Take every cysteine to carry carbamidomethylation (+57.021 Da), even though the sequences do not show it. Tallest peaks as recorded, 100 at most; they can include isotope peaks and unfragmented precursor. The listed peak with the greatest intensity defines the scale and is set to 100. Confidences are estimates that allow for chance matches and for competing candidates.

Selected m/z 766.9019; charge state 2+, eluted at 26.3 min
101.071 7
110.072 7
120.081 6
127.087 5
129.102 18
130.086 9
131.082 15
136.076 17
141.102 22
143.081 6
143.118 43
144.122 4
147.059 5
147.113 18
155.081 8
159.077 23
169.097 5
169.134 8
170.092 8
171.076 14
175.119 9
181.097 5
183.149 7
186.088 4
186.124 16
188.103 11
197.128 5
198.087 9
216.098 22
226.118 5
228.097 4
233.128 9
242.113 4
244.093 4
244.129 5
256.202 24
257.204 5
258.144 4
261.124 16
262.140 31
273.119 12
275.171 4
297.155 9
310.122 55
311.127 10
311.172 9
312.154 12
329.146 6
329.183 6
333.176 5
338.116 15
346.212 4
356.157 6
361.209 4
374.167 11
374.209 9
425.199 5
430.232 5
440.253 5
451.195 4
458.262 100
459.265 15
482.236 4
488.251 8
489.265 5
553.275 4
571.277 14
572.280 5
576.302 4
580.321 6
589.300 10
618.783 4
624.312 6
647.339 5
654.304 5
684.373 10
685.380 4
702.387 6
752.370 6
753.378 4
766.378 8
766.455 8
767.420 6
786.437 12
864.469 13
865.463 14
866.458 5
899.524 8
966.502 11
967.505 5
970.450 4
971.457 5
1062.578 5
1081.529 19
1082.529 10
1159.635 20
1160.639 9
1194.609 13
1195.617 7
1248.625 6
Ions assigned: 129.102 -> y1-H2O | 130.086 -> y1-NH3 | 131.082 -> a2 | 136.076 -> imm(Y) | 147.113 -> y1 | 159.077 -> b2 | 244.129 -> y2-H2O | 262.140 -> y2 | 273.119 -> b3 | 311.172 -> int(INT-H2O) | 312.154 -> int(PVD) | 329.183 -> int(INT) | 356.157 -> b4-H2O | 361.209 -> y3 | 374.167 -> b4 | 374.209 -> int(PYI) | 440.253 -> y4-H2O | 458.262 -> y4 | 459.265 -> y4 13C | 488.251 -> int(PYIN) | 580.321 -> y10^2 | 589.300 -> int(PYINT) | 702.387 -> int(PYINTI) | 786.437 -> y7 | 899.524 -> y8 | 1062.578 -> y9 | 1159.635 -> y10 | 1160.639 -> y10 13C
Best hit: SANTPYINTIPVDK
Match confidence: 99%
Next best: none
Elemental formula: C68H109N17O23
Monoisotopic mass: 1531.7882 Da
Explained intensity: 39%
Backbone bonds with an ion: 10 of 13
Precursor neutral mass: 1531.789 Da
Termini: one end was not made by the enzyme

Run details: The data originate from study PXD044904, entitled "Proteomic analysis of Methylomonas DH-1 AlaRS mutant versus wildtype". Species sampled: Methylomonas sp. Conditions of this sample: strain: DH-1; material: cells; medium: nitrate mineral salts medium with 20% methane. Proteins were cut into peptides with trypsin. Instrument: Q Exactive Plus (fragmentation by HCD).